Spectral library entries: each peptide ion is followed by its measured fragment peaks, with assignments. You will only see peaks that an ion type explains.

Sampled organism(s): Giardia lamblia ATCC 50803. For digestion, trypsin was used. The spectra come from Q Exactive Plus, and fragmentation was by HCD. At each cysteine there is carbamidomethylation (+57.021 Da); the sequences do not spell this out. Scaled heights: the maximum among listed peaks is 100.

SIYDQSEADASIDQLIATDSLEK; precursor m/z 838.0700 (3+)
173.128 49 a2
201.123 41 b2
227.174 6 internal-LI
229.117 6 internal-ID
243.134 14 internal-LE
244.092 25 internal-DQ
276.156 11 y2
316.150 11 internal-SID
357.176 14 internal-IDQ
476.271 15 y4
591.297 20 y5
607.272 5 b5
664.351 5 y12-H2O(2+)
692.342 47 y6
745.367 6 y7-H2O
763.381 100 y7
876.472 82 y8
989.551 36 y9
1080.452 6 b10
1100.584 5 y10-NH3
1117.600 10 y10
1149.477 15 b11-H2O
1167.479 5 b11
1215.614 6 y11-NH3
1232.636 20 y11
Match confidence: confident, 99%

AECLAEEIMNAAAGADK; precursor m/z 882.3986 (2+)
129.102 17 y1-H2O
133.043 38 C(cam) immonium
147.113 21 y1
157.133 6 internal-LA-CO
173.092 13 a2
185.129 12 internal-LA
201.087 26 b2
246.128 30 internal-CL-CO
262.138 10 y2
274.122 27 internal-CL
290.081 5 internal-EC
345.160 22 internal-CLA
361.117 100 b3
390.199 42 y4
443.215 7 internal-LAEE
446.206 7 a4
461.237 47 y5
474.203 22 b4
517.245 5 a5
532.275 29 y6
545.239 8 b5
603.312 20 y7
674.281 7 b6
717.350 28 y8
803.321 14 b7
848.391 71 y9
961.480 41 y10
1072.516 6 y11-H2O
1090.517 45 y11
1201.553 8 y12-H2O
1219.565 65 y12
1290.598 69 y13
1403.683 17 y14
Match confidence: confident, 99%